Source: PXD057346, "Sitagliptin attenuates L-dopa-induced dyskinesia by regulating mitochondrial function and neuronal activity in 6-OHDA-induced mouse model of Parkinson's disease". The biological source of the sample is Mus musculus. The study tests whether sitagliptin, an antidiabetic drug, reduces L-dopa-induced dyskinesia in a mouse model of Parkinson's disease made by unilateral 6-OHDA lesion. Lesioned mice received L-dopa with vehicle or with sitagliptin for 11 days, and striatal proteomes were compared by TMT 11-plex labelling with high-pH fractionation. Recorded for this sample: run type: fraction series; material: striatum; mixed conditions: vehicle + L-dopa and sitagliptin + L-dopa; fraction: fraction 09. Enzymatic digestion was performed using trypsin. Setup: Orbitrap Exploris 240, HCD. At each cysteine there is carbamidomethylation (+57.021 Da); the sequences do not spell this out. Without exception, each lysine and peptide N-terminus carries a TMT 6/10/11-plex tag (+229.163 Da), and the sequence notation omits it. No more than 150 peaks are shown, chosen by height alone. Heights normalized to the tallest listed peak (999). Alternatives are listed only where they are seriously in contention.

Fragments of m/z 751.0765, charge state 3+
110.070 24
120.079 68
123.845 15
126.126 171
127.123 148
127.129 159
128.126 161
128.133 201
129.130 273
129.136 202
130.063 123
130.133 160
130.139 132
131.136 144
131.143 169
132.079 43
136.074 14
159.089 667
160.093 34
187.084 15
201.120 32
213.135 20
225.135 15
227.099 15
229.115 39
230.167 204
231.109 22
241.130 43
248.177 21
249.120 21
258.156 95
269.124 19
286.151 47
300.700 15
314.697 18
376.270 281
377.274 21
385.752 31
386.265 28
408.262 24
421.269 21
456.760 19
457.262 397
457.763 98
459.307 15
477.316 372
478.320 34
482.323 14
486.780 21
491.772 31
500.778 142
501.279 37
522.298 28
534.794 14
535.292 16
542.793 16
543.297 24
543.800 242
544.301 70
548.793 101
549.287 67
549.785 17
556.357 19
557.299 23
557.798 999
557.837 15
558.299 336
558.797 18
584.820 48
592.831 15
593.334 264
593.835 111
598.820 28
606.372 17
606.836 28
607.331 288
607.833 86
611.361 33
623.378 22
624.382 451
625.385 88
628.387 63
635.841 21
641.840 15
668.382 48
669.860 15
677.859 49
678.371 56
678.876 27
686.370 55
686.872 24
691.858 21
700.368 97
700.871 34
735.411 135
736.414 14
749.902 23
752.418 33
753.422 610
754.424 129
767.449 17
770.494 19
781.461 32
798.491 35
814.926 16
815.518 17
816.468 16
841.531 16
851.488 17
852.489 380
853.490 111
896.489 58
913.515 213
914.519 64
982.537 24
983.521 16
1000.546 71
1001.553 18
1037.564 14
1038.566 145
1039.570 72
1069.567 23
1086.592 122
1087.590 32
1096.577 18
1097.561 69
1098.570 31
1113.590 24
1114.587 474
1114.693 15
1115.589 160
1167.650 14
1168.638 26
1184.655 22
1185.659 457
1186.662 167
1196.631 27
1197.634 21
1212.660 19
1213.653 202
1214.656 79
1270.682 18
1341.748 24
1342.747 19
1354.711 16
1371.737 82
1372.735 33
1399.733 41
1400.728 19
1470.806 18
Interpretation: RIEGLDSNVWVEFTK, near certain
Mods: only the fixed ones
Chemical formula: C97[13C]8H165N23[15N]2O29
Precursor mass error: -15.0 ppm
Explained intensity: 85%
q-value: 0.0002
Source protein: Kynurenine--oxoglutarate transaminase 3 (Kyat3, Q71RI9)
Taxon: Mus musculus
Order not shown by the fragments: I2-E3, G4-L5
Marked peaks: 376.27 = y1+, 477.32 = y2+, 624.38 = y3+, 753.42 = y4+, 852.49 = y5+, 1038.57 = y6+, 669.86 = y9++, 386.27 = b1+, 628.39 = b3+, 314.70 = b3++, 798.49 = b5+, 913.52 = b6+, 457.26 = b6++, 1000.55 = b7+, 500.78 = b7++, 1114.59 = b8+, 557.80 = b8++, 1213.65 = b9+, 607.33 = b9++, 1399.73 = b10+, 700.37 = b10++, 459.31 = y2-H2O+, 606.37 = y3-H2O+, 735.41 = y4-H2O+, 482.32 = b2-NH3+, 611.36 = b3-NH3+, 668.38 = b4-NH3+, 781.46 = b5-NH3+, 896.49 = b6-NH3+, 982.54 = b7-H2O+, 983.52 = b7-NH3+, 491.77 = b7-H2O++, 1096.58 = b8-H2O+, 1097.56 = b8-NH3+, 548.79 = b8-H2O++, 549.29 = b8-NH3++, 1196.63 = b9-NH3+, 598.82 = b9-NH3++, 691.86 = b10-NH3++, 770.49 = a5+, 1086.59 = a8+, 1185.66 = a9+, 1371.74 = a10+, 201.12 = int. LD-CO, 229.12 = int. LD, 231.11 = int. FT-H2O, 249.12 = int. FT, 258.16 = int. VW-CO, 286.15 = int. VW, 120.08 = imm F, 159.09 = imm W, 230.17 = intact tag, 126.13 = reporter ion, 127.12 = reporter ion, 127.13 = reporter ion, 128.13 = reporter ion, 128.13 = reporter ion, 129.13 = reporter ion, 129.14 = reporter ion, 130.13 = reporter ion, 130.14 = reporter ion, 131.14 = reporter ion, 131.14 = reporter ion, 160.09 = imm W M+1, 377.27 = y1+ M+1, 457.76 = b6++ M+1, 478.32 = y2+ M+1, 501.28 = b7++ M+1, 549.79 = b8-NH3++ M+1, 558.30 = b8++ M+1, 558.80 = b8++ M+2, 607.83 = b9++ M+1, 625.39 = y3+ M+1, 700.87 = b10++ M+1, 736.41 = y4-H2O+ M+1, 754.42 = y4+ M+1, 853.49 = y5+ M+1, 914.52 = b6+ M+1, 1001.55 = b7+ M+1, 1039.57 = y6+ M+1, 1087.59 = a8+ M+1, 1098.57 = b8-NH3+ M+1, 1115.59 = b8+ M+1, 1186.66 = a9+ M+1, 1197.63 = b9-NH3+ M+1, 1214.66 = b9+ M+1, 1372.74 = a10+ M+1, 1400.73 = b10+ M+1